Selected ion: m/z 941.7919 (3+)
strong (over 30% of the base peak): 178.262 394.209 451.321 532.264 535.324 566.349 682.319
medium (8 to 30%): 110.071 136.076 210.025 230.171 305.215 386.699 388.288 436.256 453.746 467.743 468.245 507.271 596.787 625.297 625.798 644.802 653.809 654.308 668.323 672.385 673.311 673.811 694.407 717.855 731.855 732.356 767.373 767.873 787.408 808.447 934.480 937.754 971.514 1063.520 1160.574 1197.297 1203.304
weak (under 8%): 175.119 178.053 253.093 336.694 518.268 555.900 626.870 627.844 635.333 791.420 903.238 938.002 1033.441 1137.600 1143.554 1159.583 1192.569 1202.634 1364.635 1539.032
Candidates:
* [TMTpro]-MVHDFEEGGGVAMGMYNQDK[TMTpro]: 90%
Mods: a TMTpro tag on the N-terminus and a TMTpro tag on K20
Formula: C109[13C]14H189N27[15N]4O38S3
Theoretical neutral mass: 2822.3323 Da
Mass error: +7.6 ppm
Explained intensity: 73%
Bond coverage: 18 of 19
Species: Mus musculus
Residues the ladder does not order: G14-M15
Matched peaks:
110.071: imm. H
136.076: imm. Y
253.093: internal-HD
305.215: whole tag
336.694: b_3++
394.209: b_4++
436.256: b_1
451.321: y_1
467.743: b_5++
468.245: b_5++ 13C
532.264: b_6++
535.324: b_2
566.349: y_2
596.787: b_7++
625.297: b_8++
625.798: b_8++ 13C
644.802: b_9-H2O++
653.809: b_9++
654.308: b_9++ 13C
672.385: b_3
673.311: b_10-H2O++
673.811: b_10-H2O++ 13C
682.319: b_10++
694.407: y_3
731.855: b_11++
732.356: b_11++ 13C
767.373: b_12++
767.873: b_12++ 13C
787.408: b_4
791.420: y_4-NH3
808.447: y_4
934.480: b_5
971.514: y_5
1063.520: b_6
1159.583: y_7
1192.569: b_7

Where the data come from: The sample was obtained from Mus musculus. Recorded for this sample: material: heart. Proteolysis was carried out with trypsin. The mass spectrometer used was Orbitrap Fusion Lumos, with HCD as the fragmentation method.